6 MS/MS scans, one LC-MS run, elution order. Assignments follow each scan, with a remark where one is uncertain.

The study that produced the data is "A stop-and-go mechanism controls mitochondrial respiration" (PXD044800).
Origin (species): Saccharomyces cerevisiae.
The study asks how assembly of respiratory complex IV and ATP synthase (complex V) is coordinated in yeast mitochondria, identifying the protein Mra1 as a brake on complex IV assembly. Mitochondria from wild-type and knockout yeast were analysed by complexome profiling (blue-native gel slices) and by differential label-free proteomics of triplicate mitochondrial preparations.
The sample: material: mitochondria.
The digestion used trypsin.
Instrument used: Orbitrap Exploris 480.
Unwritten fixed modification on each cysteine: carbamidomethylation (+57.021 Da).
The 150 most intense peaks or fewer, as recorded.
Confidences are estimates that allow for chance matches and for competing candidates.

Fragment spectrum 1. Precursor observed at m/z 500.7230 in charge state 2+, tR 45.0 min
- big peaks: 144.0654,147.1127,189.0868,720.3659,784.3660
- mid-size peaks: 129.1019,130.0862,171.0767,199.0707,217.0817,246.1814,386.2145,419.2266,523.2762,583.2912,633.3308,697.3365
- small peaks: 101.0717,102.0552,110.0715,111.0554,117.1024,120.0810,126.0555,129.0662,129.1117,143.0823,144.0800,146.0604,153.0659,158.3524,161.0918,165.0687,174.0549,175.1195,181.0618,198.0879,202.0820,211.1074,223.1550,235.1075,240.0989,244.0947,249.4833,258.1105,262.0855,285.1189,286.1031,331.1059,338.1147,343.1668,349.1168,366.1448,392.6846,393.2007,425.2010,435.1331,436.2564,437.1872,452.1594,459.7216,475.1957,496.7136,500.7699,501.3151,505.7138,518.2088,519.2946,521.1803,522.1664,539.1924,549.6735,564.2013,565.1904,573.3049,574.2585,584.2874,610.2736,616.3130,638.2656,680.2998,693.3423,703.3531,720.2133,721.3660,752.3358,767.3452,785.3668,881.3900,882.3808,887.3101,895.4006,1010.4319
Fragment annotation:
129.1019	y1-H2O+
130.0862	y1-NH3+
147.1127	y1+
189.0868	a2+
199.0707	b2-H2O+
202.0820	int. SN
217.0817	b2+
246.1814	y2+
262.0855	int. NM[+15.9949]
286.1031	b3-H2O+
331.1059	int. SNM[+15.9949]-H2O
338.1147	int. M[+15.9949]W[+3.9949]
349.1168	int. SNM[+15.9949]
392.6846	y6++
419.2266	y3-NH3+
436.2564	y3+
437.1872	int. M[+15.9949]W[+3.9949]V
452.1594	int. NM[+15.9949]W[+3.9949]
519.2946	y4-CH4SO+
539.1924	int. SNM[+15.9949]W[+3.9949]
565.1904	b5+
583.2912	y4+
697.3365	y5+
720.3659	y6-CH4SO+
721.3660	y6-CH4SO+ 13C
767.3452	y6-NH3+
784.3660	y6+
785.3668	y6+ 13C
Proposed peptide: DTSNM[+15.9949]W[+3.9949]VK 90%
Molecular formula: C41H65N11O16S | Species: Saccharomyces cerevisiae

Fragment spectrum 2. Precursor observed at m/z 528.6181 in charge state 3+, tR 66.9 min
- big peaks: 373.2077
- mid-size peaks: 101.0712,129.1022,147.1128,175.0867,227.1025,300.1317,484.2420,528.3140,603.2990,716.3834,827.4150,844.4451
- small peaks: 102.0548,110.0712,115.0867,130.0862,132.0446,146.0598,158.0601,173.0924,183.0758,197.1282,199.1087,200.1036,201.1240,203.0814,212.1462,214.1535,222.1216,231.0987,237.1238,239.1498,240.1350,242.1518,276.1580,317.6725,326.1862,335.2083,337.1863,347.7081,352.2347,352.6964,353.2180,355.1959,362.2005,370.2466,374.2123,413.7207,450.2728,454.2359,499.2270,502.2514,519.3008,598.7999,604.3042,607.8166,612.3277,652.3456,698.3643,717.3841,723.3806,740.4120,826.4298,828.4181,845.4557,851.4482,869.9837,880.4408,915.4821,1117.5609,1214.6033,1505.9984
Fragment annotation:
101.0712	a1+
102.0548	E immonium
129.1022	y1-H2O+
130.0862	y1-NH3+
147.1128	y1+
199.1087	int. EP-CO
200.1036	int. AQ
227.1025	int. EP
231.0987	int. TE
239.1498	b2-H2O+
240.1350	b2-NH3+
242.1518	int. QL
276.1580	y2+
326.1862	b5-H2O++
352.2347	b3-H2O+
353.2180	b3-NH3+
355.1959	y3-H2O+
362.2005	b6-NH3++
370.2466	b3+
373.2077	y3+
374.2123	y3+ 13C
413.7207	y7-H2O++
450.2728	b4-NH3+
484.2420	y4-H2O+
502.2514	y4+
598.7999	y10-H2O++
603.2990	y5+
604.3042	y5+ 13C
607.8166	y10++
652.3456	b5-NH3+
698.3643	y6-H2O+
716.3834	y6+
717.3841	y6+ 13C
723.3806	b6-NH3+
740.4120	b6+
826.4298	y7-H2O+
827.4150	y7-NH3+
828.4181	y7-NH3+ 13C
844.4451	y7+
845.4557	y7+ 13C
851.4482	b7-NH3+
915.4821	y8+
1117.5609	y9+
1214.6033	y10+
Proposed peptide: QKLPW[+15.9949]AQLTEPEK 75%

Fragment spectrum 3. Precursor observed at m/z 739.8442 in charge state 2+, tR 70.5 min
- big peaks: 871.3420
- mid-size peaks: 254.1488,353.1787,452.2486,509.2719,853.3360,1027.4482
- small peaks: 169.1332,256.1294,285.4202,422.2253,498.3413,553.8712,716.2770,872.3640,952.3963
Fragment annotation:
254.1488	int. PVG
256.1294	b2+
353.1787	b3+
452.2486	b4+
509.2719	b5+
716.2770	int. PNDDHH
853.3360	y7-H2O+
871.3420	y7+
952.3963	y8-H2O+
1027.4482	y9+
Proposed peptide: [+27.9949]-LNPVGVPNDDHHH 40%

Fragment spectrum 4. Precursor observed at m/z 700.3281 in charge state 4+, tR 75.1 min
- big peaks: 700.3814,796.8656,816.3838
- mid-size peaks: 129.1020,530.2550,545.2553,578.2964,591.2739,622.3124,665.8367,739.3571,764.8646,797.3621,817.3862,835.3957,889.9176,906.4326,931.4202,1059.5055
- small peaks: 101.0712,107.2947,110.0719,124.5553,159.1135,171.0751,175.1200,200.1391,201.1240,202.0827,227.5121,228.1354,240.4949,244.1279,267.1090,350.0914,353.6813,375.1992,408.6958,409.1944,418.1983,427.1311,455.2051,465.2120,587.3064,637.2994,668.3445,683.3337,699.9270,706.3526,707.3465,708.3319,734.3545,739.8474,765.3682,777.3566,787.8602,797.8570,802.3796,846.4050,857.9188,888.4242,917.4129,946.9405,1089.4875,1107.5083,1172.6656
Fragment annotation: none made
Proposed peptide: no reliable match

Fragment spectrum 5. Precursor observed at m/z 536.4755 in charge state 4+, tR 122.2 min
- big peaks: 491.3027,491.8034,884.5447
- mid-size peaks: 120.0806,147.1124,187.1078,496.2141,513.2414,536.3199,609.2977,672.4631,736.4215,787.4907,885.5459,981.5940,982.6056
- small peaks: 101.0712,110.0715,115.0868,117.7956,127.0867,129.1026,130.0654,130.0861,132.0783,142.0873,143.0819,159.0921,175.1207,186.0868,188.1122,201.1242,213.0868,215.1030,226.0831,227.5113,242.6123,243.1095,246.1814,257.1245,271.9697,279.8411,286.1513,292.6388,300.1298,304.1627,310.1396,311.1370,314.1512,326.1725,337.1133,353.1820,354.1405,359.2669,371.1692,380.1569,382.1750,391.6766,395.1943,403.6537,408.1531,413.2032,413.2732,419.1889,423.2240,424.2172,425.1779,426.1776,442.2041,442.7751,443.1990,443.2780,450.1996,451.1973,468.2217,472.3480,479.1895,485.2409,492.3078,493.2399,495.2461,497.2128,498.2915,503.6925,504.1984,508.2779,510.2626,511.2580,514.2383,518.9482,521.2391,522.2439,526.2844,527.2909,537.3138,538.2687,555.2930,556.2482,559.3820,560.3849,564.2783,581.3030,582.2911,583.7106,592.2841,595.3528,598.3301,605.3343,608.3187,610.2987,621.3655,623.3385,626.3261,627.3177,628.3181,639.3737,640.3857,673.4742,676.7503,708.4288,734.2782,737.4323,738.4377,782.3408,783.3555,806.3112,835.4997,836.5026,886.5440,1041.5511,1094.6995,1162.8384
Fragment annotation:
110.0715	H immonium
120.0806	F immonium
159.0921	W immonium
175.1207	y1+
186.0868	y4+++
187.1078	a2+
188.1122	a2+ 13C
215.1030	b2+
286.1513	y2-H2O+
304.1627	y2+
391.6766	y6++
419.1889	y3+
503.6925	y8++
504.1984	y8++ 13C
556.2482	y4+
583.7106	y9++
676.7503	y10++
782.3408	y6+
Proposed peptide: DVTTFLNWCAEPEHDER with an aluminium ion in place of three protons (+23.958 Da); the site is not settled 75%

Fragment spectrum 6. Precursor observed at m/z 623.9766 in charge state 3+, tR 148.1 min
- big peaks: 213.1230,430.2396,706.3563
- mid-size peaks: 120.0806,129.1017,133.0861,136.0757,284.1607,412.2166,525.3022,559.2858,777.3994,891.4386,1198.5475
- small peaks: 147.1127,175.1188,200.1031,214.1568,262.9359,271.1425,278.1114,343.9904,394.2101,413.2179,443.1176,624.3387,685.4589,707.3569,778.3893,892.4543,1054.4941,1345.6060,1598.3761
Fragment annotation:
120.0806	F immonium
136.0757	Y immonium
175.1188	y1+
200.1031	int. AQ
213.1230	b2+
271.1425	y5-H2O++
278.1114	int. YN
284.1607	b3+
394.2101	b4-H2O+
412.2166	b4+
413.2179	b4+ 13C
430.2396	y4+
525.3022	b5+
559.2858	y5+
706.3563	y6+
707.3569	y6+ 13C
891.4386	y8+
1054.4941	y9+
1198.5475	y11+
1345.6060	y12+
Proposed peptide: [+27.9949]-LAAQIFGSYNAFEPASR 85%
Molecular formula: C85H124N22O26 | Species: Saccharomyces cerevisiae